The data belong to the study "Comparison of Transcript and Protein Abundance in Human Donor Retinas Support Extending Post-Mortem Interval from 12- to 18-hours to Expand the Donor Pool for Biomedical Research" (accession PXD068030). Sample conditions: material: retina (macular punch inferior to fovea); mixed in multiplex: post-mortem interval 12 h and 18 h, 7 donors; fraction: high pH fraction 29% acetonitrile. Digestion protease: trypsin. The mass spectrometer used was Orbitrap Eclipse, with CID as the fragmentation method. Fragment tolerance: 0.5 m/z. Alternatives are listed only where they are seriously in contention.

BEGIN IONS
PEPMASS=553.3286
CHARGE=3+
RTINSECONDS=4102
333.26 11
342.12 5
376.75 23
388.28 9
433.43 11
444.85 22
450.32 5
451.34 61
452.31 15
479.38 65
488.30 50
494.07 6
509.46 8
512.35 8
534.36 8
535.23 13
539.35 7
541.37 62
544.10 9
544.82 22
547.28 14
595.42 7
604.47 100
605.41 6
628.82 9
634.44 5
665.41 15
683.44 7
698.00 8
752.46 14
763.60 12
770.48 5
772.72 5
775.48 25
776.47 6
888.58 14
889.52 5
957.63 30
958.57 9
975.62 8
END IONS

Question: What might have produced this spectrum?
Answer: (+304.21)-VELELSMTK(+304.21) (0.99)

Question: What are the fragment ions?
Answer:
604.47 → b8++
479.38 → b6-H2O++
451.34 → y1+
488.30 → b6++
775.48 → b4+
376.75 → y4-H2O++
544.82 → b7-H2O++
444.85 → b5++
452.31 → y1+ isotope
665.41 → y3-H2O+
888.58 → b5+
752.46 → y4-H2O+
433.43 → y1-H2O+ or y5-H2O++
388.28 → b4++
975.62 → b6+
534.36 → y2-H2O+
683.44 → y3+
595.42 → b8-H2O++
776.47 → b4+ isotope
770.48 → y4+
889.52 → b5+ isotope